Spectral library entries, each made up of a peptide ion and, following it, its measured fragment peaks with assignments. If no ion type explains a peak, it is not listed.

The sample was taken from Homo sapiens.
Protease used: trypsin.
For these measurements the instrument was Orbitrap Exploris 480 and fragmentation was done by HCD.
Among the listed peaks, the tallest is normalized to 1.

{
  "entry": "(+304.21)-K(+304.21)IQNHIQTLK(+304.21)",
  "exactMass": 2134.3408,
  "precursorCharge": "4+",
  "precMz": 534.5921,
  "msms": [[110.07, 1.00, "imm. H"], [546.85, 0.83, "b4 2+"], [451.32, 0.35, "y1"], [489.83, 0.28, "b3 2+"], [615.38, 0.26, "b5 2+"], [665.45, 0.22, "y3"], [564.40, 0.19, "y2"], [425.80, 0.15, "b2 2+"], [793.51, 0.15, "y4"], [369.26, 0.13, "b1 2+"], [305.21, 0.10, "intact tag"], [776.48, 0.10, "y4-NH3"], [410.59, 0.09, "b5 3+"], [606.87, 0.07, "b5-NH3 2+"], [775.50, 0.04, "y4-H2O"], [388.25, 0.04, "y4-H2O 2+"]]
}
Reliability: very strong, 99%

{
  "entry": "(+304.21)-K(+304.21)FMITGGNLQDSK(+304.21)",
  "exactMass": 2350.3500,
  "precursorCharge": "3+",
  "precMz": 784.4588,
  "msms": [[451.32, 1.00, "y1"], [538.35, 0.26, "y2"], [305.21, 0.24, "intact tag"], [120.08, 0.17, "imm. F"], [508.32, 0.14, "b3 2+"], [653.38, 0.14, "y3"], [729.42, 0.14, "b8 2+"], [781.44, 0.14, "y4"], [564.86, 0.09, "b4 2+"], [442.80, 0.09, "b2 2+"]]
}
Reliability: very strong, 99%